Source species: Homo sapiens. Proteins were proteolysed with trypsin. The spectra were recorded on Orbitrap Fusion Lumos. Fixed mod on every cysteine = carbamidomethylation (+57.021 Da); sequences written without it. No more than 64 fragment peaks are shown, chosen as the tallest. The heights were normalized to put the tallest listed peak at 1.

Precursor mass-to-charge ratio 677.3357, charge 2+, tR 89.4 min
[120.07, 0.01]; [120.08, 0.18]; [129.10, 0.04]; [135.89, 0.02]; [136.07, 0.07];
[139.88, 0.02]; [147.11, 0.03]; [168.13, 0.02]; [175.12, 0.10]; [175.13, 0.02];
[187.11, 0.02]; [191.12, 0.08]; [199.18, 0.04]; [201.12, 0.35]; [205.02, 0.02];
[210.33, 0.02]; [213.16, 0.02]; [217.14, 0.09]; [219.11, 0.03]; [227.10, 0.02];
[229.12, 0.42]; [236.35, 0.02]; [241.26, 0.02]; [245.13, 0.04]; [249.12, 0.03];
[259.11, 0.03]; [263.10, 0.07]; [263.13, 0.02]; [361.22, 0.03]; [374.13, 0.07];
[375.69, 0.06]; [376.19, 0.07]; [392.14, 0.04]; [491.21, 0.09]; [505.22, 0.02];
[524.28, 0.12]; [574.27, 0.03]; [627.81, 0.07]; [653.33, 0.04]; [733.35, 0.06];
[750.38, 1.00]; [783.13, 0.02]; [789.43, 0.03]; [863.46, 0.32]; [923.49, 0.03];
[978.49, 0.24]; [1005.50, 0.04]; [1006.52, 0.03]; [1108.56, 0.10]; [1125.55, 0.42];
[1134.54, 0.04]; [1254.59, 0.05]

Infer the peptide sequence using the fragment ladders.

The precursor has m/z 677.3357 and charge 2+, which gives a neutral mass of 1352.657 Da.

From the C-terminus, the y series, with water plus one proton (19.018) as its origin:
y1 175.12: +156.10 = R
y3 361.22: +186.10 = a mass that would fit S + V
y4 524.28: +163.06 = Y
y5 653.33: +129.05 = E
y6 750.38: +97.05 = P
y7 863.46: +113.08 = L/I
y8 978.49: +115.03 = D
y9 1125.55: +147.06 = F
y10 1254.59: +129.04 = E
Intact peptide (MH+) less the final y ion: 99.07 = V

Reading the b ions from the N-terminus, with a proton (1.007) as the start:
b2 229.12: +228.11 = a mass that would fit D + L/I, or E + V, or M + P
b3 376.19: +147.07 = F
b4 491.21: +115.02 = D

Combined: VEFDLPEY{186.10}R. These steps give only the mass of each gap. L is written for L/I.

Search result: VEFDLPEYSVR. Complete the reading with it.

186.10 = SV (calculated 186.100)
The whole peptide comes to 1352.661 Da, against 1352.657 measured.

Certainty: 0.99
Peak annotations:
120.08	imm. F
136.07	imm. Y
175.12	y1+
187.11	internal SV
201.12	a2+
227.10	internal PE
229.12	b2+
263.10	internal FD
361.22	y3+
374.13	internal EFD-H2O
375.69	y6++
376.19	b3+
392.14	internal EFD
491.21	b4+
505.22	internal EFDL
524.28	y4+
627.81	y10++
653.33	y5+
733.35	y6-NH3+
750.38	y6+
863.46	y7+
978.49	y8+
1125.55	y9+
1254.59	y10+